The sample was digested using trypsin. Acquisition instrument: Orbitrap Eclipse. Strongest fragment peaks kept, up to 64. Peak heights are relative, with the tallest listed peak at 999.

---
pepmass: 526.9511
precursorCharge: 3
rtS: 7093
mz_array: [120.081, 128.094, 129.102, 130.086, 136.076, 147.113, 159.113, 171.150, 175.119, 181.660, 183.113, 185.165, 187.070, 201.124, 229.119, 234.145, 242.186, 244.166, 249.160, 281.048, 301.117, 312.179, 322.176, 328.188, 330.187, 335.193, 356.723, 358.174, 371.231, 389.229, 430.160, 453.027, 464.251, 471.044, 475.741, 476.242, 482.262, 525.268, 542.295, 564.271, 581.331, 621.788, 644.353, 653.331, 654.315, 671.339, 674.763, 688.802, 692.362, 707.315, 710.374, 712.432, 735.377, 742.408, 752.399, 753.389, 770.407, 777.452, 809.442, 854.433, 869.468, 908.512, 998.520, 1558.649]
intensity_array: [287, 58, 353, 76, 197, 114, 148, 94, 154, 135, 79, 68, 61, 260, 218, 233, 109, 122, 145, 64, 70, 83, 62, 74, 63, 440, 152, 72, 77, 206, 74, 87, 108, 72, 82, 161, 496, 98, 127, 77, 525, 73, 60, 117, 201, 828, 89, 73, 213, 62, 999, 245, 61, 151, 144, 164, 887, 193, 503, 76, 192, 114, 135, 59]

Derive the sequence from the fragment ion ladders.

The 3+ precursor ion, m/z 526.9511, has neutral mass 1577.831 Da.

For the y series, read from the C-terminus and start from water plus a proton (19.018):
y1 147.113: +128.095 = K
y2 234.145: +87.032 = S
y3 335.193: +101.048 = T
y4 482.262: +147.069 = F
y5 581.331: +99.069 = V
y6 710.374: +129.043 = E
y7 809.442: +99.068 = V
y8 908.512: +99.070 = V
From the last y ion to the whole peptide (MH+): 670.33 = residues not identified by this step

The b ions, taken from the N-terminus, build up from a proton (1.007):
b2 242.186: +241.179 = tentatively K + L/I, order unknown
b3 371.231: +129.045 = E
b5 542.295: +171.064 = tentatively G + N, order unknown
b6 671.339: +129.044 = E
b7 770.407: +99.068 = V
b8 869.468: +99.061 = V
b9 998.520: +129.052 = E

These steps get as far as [gap 241.179]E[gap 171.064]EVVEVFTSK, leaving the gaps open.

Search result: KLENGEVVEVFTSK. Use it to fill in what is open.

KL accounts for the 241.179 gap (calc. 241.179).
NG accounts for the 171.064 gap (calc. 171.064).
Total: 1577.830 Da calculated, 1577.831 Da from the precursor.

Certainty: very strong
Peak annotations: 120.081: Imm-F; 129.102: y1-H2O; 130.086: y1-NH3; 147.113: y1; 187.070: internal GE; 201.124: internal EV-CO; 229.119: internal EV; 234.145: y2; 242.186: b2; 301.117: internal ENG; 328.188: internal EVV; 335.193: y3; 371.231: b3; 430.160: internal ENGE; 464.251: y4-H2O; 482.262: y4; 525.268: b5-NH3; 542.295: b5; 581.331: y5; 653.331: b6-H2O; 654.315: b6-NH3; 671.339: b6; 692.362: y6-H2O; 710.374: y6; 742.408: a7; 752.399: b7-H2O; 770.407: b7; 809.442: y7; 869.468: b8; 908.512: y8; 998.520: b9